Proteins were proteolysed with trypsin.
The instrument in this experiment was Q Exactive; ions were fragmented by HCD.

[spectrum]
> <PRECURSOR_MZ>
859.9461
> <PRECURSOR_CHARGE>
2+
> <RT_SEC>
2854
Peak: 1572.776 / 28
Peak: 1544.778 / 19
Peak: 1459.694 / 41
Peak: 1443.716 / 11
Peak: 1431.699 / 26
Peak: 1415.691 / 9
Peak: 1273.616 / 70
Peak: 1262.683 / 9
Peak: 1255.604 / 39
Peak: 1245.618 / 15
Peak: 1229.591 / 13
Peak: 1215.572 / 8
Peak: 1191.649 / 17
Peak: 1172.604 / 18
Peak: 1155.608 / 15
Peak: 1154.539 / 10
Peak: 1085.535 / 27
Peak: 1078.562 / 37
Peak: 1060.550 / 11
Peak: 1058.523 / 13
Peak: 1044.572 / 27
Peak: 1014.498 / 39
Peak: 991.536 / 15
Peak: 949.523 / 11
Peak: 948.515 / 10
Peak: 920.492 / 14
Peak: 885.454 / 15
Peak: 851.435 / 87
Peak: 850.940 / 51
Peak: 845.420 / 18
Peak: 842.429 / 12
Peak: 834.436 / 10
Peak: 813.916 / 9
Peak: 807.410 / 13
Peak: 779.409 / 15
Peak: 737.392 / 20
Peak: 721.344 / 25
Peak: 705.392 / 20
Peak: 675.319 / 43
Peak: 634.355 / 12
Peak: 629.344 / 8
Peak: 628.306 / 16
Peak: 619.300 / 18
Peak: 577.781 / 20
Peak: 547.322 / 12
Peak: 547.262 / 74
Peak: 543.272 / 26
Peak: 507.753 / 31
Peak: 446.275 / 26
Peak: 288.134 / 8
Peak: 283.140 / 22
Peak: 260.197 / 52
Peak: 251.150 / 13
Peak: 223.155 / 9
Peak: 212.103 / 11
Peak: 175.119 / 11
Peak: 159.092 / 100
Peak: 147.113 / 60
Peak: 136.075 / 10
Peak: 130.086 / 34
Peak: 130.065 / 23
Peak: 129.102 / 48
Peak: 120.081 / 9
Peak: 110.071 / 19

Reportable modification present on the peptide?
No reportable modification.

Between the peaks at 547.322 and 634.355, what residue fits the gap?
Gap 87.033: serine (S), residue mass 87.032.

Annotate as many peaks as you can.
120.08 imm(F), 129.10 y1-H2O, 130.09 y1-NH3, 147.11 y1, 159.09 imm(W), 260.20 y2, 288.13 internal TW, 446.28 y3, 507.75 b8(2+), 543.27 b9(2+), 547.26 b4, 547.32 y4, 577.78 b10-H2O(2+), 628.31 b11-H2O(2+), 634.36 y5, 675.32 b5, 705.39 y6, 721.34 b12-H2O(2+), 834.44 y7, 850.94 prec-H2O(2+), 851.44 prec-NH3(2+), 885.45 b7, 1014.50 b8, 1044.57 y9, 1085.54 b9, 1155.61 y10-NH3, 1245.62 a11, 1255.60 b11-H2O, 1273.62 b11, 1431.70 a12, 1459.69 b12, 1544.78 a13, 1572.78 b13

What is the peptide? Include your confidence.
QRFDQPLEASTWLK
Posterior probability: 0.98
Next best: n/a

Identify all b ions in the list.
b4, b5, b7, b8, b9, b11, b12 and b13.

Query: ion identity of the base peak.
m/z 159.092: imm(W), the immonium ion of tryptophan.

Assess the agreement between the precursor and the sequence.
theoretical_mz=859.9467; error=-0.7 ppm.

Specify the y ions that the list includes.
y1, y2, y3, y4, y5, y6, y7 and y9.